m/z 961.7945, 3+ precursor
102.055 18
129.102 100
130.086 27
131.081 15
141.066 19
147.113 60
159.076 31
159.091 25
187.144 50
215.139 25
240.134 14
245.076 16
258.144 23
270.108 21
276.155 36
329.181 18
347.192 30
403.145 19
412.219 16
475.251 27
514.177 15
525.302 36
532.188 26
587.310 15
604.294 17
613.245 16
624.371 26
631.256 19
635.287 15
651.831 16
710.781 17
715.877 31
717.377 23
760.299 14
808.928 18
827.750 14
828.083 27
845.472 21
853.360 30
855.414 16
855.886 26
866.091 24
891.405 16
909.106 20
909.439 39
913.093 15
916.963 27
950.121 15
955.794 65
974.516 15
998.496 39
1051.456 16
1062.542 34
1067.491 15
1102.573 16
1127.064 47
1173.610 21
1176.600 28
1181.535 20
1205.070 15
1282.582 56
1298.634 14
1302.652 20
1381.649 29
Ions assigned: 147.113 y1 +K, 276.155 y2 +E, 347.192 y3 +A, 475.251 y4 +Q, 604.294 y5 +E, 717.377 y6 +L, 845.472 y7 +K, 974.516 y8 +E, 1102.573 y9 +Q, 1173.610 y10 +A, 587.310 y10^2, 1302.652 y11 +E, 651.831 y11^2, 715.877 y12^2 +K, 808.928 y14^2 +SV, 916.963 y16^2 +SE, 998.496 y17^2 +Y, 1062.542 y18^2 +K, 1127.064 y19^2 +E, 1176.600 y20^2 +V, 1298.634 y22^2 +DE, 866.091 y22^3, 909.106 y23^3 +E, 159.076 b2 +GT, 403.145 b4 +ED, 532.188 b5 +E, 631.256 b6 +V, 760.299 b7 +E, 1051.456 b9 +KY, 855.886 b15^2, 891.405 b16^2 +A, 1205.070 b21^2, 129.102 y1-18, 130.086 y1-17, 258.144 y2-18, 329.181 y3-18, 141.066 b2-18, 270.108 b3-18, 514.177 b5-18, 613.245 b6-18, 131.081 a2, 955.794 precursor-18^3, 245.076 ED internal, 102.055 E immonium, 909.439 y23^3 13C
Top hit: GTEDEVEKYSESVKEAQEKLEQAEK (very strong, 99%)
Modifications: none | Formula: C121H195N31O50 | Calculated monoisotopic mass: 2882.3669 Da | Neutral mass: 2882.362 Da | Order not shown by the fragments: G1-T2, S10-E11, S12-V13

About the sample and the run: Sample organism: Homo sapiens. Sample conditions: method: strong cation exchange fractionation; extract: strong cation exchange peptide fraction; fraction: SCX fraction 4. The proteins were cleaved with trypsin. Spectra were acquired by HCD fragmentation.